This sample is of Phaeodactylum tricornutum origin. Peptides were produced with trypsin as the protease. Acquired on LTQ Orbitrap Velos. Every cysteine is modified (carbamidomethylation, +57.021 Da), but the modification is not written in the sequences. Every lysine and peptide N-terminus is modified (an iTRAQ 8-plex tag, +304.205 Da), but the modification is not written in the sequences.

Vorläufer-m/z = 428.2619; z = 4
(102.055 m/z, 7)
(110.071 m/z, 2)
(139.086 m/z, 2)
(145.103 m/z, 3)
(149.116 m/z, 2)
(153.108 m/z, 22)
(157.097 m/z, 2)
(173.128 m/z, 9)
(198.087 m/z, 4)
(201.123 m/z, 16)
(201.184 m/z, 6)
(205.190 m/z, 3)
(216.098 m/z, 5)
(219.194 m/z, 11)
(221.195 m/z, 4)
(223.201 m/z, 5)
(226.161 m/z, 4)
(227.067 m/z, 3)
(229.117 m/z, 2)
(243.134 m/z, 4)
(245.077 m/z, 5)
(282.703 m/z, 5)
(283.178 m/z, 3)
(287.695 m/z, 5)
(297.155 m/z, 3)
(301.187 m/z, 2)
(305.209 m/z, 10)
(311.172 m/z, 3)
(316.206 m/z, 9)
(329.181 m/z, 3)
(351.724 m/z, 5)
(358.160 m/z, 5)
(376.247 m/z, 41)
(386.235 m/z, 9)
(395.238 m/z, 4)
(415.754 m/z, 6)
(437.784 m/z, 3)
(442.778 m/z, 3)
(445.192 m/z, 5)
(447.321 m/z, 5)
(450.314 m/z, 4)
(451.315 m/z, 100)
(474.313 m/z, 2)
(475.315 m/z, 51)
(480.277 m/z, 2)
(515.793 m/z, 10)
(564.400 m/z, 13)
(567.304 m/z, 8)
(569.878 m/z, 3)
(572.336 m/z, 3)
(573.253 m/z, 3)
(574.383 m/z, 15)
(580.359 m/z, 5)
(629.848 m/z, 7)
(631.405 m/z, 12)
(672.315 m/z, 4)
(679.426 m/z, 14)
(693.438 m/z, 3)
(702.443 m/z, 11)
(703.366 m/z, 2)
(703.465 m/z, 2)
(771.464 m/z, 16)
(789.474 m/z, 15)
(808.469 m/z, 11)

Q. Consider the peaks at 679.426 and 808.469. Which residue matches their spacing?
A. Measured gap 129.043 versus residue mass 129.043: a match to glutamate (E).

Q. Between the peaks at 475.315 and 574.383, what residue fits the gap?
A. The two peaks differ by 99.068; this matches valine (V), residue mass 99.068.

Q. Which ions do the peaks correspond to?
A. y1 +K (451.315), y1^2 (226.161), y2 +I (564.400), y2^2 (282.703), y3 +D (679.426), y4 +E (808.469), b1 +A (376.247), b2 +V (475.315), b3 +V (574.383), b4 +G (631.405), b5 +A (702.443), b6 +S (789.474), b6-18 (771.464), a2 (447.321), int. VG (157.097), int. SL-28 (173.128), int. GAS-18 (198.087), int. SL (201.123), int. GAS (216.098), int. ED-18 (227.067), int. DI (229.117), int. LE (243.134), int. ED (245.077), int. GASL (329.181), int. LED (358.160), int. SLED (445.192), imm. E (102.055), tag ion (305.209)

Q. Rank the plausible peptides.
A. AVVGASLEDIK
Posterior probability: 99%

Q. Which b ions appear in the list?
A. b1, b2, b3, b4, b5 and b6.

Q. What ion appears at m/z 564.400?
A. The annotation at m/z 564.400 is y2, which stands for the last 2 residues (IK), charge 1+.

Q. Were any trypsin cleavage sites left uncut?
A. The peptide contains none.

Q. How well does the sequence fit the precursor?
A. The calculated value is m/z 428.2619, and the resulting error is 0.0 ppm.